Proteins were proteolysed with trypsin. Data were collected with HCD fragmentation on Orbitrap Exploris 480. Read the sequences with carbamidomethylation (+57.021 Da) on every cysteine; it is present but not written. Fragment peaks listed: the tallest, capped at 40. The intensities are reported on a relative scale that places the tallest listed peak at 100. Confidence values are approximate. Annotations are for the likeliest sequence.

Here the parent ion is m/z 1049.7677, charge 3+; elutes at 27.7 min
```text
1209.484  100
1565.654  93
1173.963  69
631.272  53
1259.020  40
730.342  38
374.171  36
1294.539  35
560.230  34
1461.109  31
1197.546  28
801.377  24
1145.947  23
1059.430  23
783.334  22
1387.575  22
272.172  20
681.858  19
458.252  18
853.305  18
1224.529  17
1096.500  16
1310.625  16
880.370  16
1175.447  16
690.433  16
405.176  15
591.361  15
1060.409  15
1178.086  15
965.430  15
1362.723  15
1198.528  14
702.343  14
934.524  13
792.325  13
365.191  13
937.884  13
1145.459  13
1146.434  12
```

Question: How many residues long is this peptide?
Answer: Residues: 29.

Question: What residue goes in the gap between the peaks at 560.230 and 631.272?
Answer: The match is alanine (A): gap 71.042, residue mass 71.037.

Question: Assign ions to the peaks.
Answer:
272.172,y2
458.252,y3
965.430,y7
1224.529,y9
1565.654,y12
783.334,y12 2+
880.370,y14 2+
937.884,y15 2+
1059.430,y18 2+
1145.459,y20 2+
1173.963,y21 2+
1209.484,y22 2+
1259.020,y23 2+
1294.539,y24 2+
1387.575,y26 2+
1461.109,y27 2+
374.171,b3
560.230,b5
631.272,b6
730.342,b7
801.377,b8
702.343,a7
405.176,internal FGEA

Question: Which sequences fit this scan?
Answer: {"PEFGEAVAGGDGADDGHPEDCVFCAEWPR": "99%"}

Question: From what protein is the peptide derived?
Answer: Uncharacterized protein (MXAN_2098, Q1DAJ7), residues 2 to 30.

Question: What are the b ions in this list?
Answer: b3, b5, b6, b7 and b8.